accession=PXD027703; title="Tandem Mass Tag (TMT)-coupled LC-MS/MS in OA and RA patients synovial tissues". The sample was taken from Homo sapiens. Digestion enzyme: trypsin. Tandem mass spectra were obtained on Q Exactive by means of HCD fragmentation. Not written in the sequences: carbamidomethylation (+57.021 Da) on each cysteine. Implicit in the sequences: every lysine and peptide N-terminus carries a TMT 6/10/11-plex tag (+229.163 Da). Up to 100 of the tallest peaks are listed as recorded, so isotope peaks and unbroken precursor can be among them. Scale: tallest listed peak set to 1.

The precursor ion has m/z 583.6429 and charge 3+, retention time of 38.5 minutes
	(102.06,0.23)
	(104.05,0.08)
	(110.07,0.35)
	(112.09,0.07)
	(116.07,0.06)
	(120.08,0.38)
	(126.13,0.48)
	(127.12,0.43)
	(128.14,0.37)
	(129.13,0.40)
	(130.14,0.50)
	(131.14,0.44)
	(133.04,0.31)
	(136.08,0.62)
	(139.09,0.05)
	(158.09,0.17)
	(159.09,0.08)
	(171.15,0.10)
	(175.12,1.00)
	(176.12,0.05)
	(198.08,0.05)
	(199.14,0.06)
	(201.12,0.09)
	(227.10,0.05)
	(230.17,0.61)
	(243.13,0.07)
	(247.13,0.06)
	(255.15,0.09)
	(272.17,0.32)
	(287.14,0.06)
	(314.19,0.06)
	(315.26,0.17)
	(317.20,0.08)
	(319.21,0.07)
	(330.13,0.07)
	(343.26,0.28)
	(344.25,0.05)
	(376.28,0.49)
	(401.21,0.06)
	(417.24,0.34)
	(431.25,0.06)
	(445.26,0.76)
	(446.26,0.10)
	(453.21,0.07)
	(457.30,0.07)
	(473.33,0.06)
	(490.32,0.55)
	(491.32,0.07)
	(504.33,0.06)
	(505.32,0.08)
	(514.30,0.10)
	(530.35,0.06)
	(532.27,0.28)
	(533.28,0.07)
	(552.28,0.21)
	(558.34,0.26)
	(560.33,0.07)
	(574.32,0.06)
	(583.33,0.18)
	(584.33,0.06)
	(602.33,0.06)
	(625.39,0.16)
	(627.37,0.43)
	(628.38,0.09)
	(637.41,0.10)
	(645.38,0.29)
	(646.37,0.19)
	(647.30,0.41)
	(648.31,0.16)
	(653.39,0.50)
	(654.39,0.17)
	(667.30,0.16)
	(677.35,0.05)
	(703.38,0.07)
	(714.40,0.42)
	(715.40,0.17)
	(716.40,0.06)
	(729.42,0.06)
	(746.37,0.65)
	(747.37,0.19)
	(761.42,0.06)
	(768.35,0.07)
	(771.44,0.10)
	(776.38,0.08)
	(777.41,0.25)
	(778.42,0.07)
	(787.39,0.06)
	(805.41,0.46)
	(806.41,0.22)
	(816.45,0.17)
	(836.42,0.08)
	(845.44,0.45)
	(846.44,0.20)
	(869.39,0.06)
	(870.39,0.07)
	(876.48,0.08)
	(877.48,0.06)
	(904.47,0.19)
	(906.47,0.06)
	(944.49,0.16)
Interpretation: SQLSCVVVDDIER - 0.99
Modified residues: only the fixed ones
Theoretical neutral mass: 1747.8977 Da
Precursor mass error: +5.2 ppm
Explained intensity: 57%
Bonds covered: 11 of 12
Protein: Vesicle-fusing ATPase (NSF, P46459)
Species: Homo sapiens
Observed mass: 1747.907 Da
Order not shown by the fragments: I11-E12
Fragment annotation: y1 (175.12), y3 (417.24), y4 (532.27), y5 (647.30), y6 (746.37), y7 (845.44), y8 (944.49), b1 (317.20), b2 (445.26), b3 (558.34), b4 (645.38), b5 (805.41), b6 (904.47), y1-NH3 (158.09), y2-NH3 (287.14), b4-H2O (627.37), b5-H2O (787.39), a3 (530.35), a5 (777.41), a6 (876.48), internal VDD (330.13), imm(E) (102.06), imm(R-NH3) (112.09), imm(C(cam)) (133.04), intact tag (230.17), reporter ion (126.13), reporter ion (127.12), reporter ion (128.14), reporter ion (129.13), reporter ion (130.14), reporter ion (131.14), y1+i (176.12), b2+i (446.26), y4+i (533.28), y6+i (747.37), b5+i (806.41), y7+i (846.44), a6+i (877.48)